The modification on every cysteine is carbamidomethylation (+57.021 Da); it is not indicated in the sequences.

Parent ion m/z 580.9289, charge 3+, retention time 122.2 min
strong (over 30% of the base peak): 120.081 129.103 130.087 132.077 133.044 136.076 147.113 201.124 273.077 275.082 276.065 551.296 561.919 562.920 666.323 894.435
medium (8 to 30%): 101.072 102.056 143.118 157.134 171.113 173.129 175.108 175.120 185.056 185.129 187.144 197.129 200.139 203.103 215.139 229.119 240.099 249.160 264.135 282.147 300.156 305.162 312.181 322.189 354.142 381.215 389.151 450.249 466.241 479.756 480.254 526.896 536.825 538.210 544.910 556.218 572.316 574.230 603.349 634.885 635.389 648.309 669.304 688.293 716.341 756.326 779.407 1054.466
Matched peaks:
- 175.120: y1 +R
- 322.189: y2 +F
- 450.249: y3 +Q
- 551.296: y4 +T
- 666.323: y5 +D
- 779.407: y6 +L
- 894.435: y7 +D
- 1054.466: y8 +C
- 275.082: b2 +NC
- 574.230: b5 +PTT
- 305.162: y2-NH3
- 648.309: y5-H2O
- 556.218: b5-H2O
- 669.304: b6-H2O
- 282.147: PTT-H2O internal
- 300.156: PTT internal
- 389.151: ICD internal
- 101.072: imm Q
- 120.081: imm F
- 133.044: imm C(cam)
Top candidate: NCPTTICDLDTQFR 99%
Precursor mass error: +2.4 ppm | Intensity explained: 39% | Precursor neutral mass: 1739.765 Da | Stretches of unproven order: N1-C2, P3-T5

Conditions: The sample originates from Homo sapiens. Conditions of this sample: material: colorectal tissue, microdissected cells (FFPE); clinical group: adenoma. Proteins were proteolysed with trypsin. Fragmentation used: HCD.